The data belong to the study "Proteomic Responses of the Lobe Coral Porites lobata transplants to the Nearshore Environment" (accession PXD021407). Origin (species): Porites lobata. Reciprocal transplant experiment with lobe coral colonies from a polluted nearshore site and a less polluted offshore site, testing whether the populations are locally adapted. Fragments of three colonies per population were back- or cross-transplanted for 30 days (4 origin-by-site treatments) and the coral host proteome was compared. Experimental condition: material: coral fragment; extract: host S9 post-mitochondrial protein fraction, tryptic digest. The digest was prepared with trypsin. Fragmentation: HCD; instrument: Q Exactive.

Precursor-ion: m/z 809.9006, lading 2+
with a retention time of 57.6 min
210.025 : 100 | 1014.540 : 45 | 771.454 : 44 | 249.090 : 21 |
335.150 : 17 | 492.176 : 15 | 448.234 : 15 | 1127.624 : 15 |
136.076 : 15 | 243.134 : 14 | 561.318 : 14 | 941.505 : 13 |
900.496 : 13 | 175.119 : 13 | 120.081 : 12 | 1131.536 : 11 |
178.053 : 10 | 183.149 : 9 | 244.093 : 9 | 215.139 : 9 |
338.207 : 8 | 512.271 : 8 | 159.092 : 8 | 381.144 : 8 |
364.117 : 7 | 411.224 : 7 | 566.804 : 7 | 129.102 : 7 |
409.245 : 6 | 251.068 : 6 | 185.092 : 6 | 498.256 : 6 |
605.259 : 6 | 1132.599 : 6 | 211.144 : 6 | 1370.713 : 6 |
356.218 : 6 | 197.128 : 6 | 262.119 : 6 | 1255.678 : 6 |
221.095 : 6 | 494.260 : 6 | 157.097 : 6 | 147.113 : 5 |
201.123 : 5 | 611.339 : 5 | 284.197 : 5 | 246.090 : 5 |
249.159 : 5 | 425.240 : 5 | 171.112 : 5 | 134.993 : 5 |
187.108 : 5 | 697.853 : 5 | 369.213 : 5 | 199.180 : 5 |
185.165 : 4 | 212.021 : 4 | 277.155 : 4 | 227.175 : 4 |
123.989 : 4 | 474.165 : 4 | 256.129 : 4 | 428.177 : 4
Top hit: M[Oxidation]TDQINEPILLC[Carbamidomethyl]R (prob. 0.99)
Molecular formula: C67H115N19O23S2 | Mass error: +0.7 ppm | Bond coverage: 10 of 12 | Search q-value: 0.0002 | Source protein: Asparagine--tRNA ligase, cytoplasmic (PLOB_00018740, A0ABN8NH93) | Protein's organism: Porites lobata | Measured neutral mass: 1617.787 Da
Peak assignments: 175.119: y1; 335.150: y2; 448.234: y3; 561.318: y4; 771.454: y6; 900.496: y7; 1014.540: y8; 1127.624: y9; 1255.678: y10; 1370.713: y11; 249.090: b2; 364.117: b3; 492.176: b4; 605.259: b5; 185.092: b2-64; 428.177: b4-64; 474.165: b4-18; 221.095: a2